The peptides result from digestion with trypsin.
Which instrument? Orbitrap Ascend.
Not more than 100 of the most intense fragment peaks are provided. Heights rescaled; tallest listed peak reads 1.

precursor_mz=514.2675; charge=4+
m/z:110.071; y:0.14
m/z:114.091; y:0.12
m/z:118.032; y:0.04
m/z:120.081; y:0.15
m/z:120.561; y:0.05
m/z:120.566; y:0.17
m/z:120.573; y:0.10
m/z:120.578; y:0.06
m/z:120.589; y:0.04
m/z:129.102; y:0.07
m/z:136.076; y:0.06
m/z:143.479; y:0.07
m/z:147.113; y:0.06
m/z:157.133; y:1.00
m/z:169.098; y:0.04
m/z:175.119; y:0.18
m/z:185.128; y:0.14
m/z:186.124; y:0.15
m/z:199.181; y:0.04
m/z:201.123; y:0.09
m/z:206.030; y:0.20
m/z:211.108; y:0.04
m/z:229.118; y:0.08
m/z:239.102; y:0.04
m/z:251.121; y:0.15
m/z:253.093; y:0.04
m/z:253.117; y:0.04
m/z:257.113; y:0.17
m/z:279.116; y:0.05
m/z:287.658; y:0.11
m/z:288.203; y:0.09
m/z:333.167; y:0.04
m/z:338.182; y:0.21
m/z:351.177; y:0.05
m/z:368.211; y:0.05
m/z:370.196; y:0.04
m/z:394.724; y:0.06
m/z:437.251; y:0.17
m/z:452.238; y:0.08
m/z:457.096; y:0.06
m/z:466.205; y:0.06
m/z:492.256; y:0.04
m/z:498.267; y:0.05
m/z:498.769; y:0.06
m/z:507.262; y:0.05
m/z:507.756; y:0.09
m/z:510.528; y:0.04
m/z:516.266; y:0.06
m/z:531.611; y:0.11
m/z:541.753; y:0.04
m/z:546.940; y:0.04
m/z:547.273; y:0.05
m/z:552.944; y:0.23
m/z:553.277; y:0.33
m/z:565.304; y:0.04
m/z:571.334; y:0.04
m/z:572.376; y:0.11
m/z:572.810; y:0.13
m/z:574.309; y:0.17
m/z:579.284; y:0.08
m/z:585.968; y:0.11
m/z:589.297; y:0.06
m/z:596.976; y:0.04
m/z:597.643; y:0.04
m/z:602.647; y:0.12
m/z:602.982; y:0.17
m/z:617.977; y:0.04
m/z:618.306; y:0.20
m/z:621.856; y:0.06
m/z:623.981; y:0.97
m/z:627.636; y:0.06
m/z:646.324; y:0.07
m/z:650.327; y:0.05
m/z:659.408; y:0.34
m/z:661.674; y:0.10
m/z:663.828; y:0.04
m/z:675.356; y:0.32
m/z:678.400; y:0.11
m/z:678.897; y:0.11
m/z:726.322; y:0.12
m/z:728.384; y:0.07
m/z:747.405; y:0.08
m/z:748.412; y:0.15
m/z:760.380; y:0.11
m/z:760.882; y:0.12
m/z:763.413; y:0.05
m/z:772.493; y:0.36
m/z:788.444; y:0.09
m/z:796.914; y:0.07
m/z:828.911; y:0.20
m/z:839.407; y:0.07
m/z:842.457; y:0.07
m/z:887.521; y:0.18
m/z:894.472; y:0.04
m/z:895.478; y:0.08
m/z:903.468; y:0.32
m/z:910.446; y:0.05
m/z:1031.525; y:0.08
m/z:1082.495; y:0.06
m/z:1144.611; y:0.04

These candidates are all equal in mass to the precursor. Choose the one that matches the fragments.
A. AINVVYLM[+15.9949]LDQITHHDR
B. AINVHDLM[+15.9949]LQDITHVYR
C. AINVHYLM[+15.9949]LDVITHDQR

B
Looking at matched b and y ions, we get 7 for A, 26 for B and 10 for C.

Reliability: almost certain
Assigned peaks: 110.07 H immonium, 136.08 Y immonium, 157.13 a2, 175.12 y1, 185.13 b2, 201.12 internal DL-CO, 229.12 internal DL, 253.09 internal HD, 287.66 y4²⁺, 338.18 y2, 351.18 internal NVH, 394.72 y6²⁺, 437.25 y3, 452.24 y7²⁺, 466.21 internal NVHD, 498.27 precursor-CH4SO⁴⁺, 507.26 y12³⁺, 507.76 y8-NH3²⁺, 516.27 y8²⁺, 552.94 y13³⁺, 553.28 y13³⁺ isotope, 572.81 y9²⁺, 574.31 y4, 585.97 y14³⁺, 623.98 y15³⁺, 646.32 y10²⁺, 650.33 b6, 661.67 y16³⁺, 675.36 y5, 728.38 y12-CH4SO²⁺, 760.38 y12²⁺, 760.88 y12²⁺ isotope, 763.41 b7, 788.44 y6, 796.91 y13-CH4SO²⁺, 828.91 y13²⁺, 903.47 y7, 910.45 b8, 1031.53 y8, 1144.61 y9